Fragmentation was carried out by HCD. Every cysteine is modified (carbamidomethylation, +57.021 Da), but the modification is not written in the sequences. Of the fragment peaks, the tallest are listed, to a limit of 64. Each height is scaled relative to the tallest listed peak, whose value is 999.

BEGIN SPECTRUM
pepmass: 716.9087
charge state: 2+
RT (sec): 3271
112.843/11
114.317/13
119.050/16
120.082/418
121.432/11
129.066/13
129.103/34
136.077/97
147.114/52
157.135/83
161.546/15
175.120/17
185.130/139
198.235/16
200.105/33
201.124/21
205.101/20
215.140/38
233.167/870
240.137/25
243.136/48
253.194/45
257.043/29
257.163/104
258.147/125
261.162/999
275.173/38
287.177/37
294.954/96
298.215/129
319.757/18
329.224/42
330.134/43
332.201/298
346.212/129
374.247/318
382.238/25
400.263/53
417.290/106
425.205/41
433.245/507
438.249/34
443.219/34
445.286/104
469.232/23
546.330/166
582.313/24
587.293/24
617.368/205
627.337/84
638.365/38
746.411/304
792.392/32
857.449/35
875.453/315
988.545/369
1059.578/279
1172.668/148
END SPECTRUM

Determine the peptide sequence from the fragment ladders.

Precursor m/z 716.9087, charge 2+, neutral mass 1431.803 Da.

y series, C-terminal residue first, counted from water plus a proton (19.018):
y1 147.114: +128.096 = K
y2 275.173: +128.059 = Q
y3 346.212: +71.039 = A
y4 433.245: +87.033 = S
y5 546.330: +113.085 = L/I
y6 617.368: +71.038 = A
y7 746.411: +129.043 = E
y8 875.453: +129.042 = E
y9 988.545: +113.092 = L/I
y10 1059.578: +71.033 = A
y11 1172.668: +113.090 = L/I
Spacing between the final y ion and MH+: 260.14 = a mass that would fit F + L/I

b fragments, read from the N-terminus, starting with one proton (1.007):
b2 261.162: +260.155 = a mass that would fit F + L/I
b3 374.247: +113.085 = L/I
b4 445.286: +71.039 = A

That gives {260.155}LALEEALSAQK; these steps do not settle the rest. Read L as L or I.

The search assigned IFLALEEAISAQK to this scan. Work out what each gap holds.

260.155 Da is IF, whose residues add up to 260.152.
The whole peptide comes to 1431.797 Da, against 1431.803 measured.

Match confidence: near certain, 99%
Assigned peaks: y1 at 147.114, y2 at 275.173, y3 at 346.212, y4 at 433.245, y5 at 546.330, y6 at 617.368, y7 at 746.411, y8 at 875.453, y9 at 988.545, y10 at 1059.578, y11 at 1172.668, b2 at 261.162, b3 at 374.247, b4 at 445.286, y1-H2O at 129.103, y2-H2O at 257.163, y2-NH3 at 258.147, y8-H2O at 857.449, a2 at 233.167, a4 at 417.290, int. LA-CO at 157.135, int. LA at 185.130, int. AQ at 200.105, int. IS at 201.124, int. LE-CO at 215.140, int. LE at 243.136, int. LAL at 298.215, int. EEA at 330.134, int. FLA at 332.201, int. ALEE at 443.219, F immonium at 120.082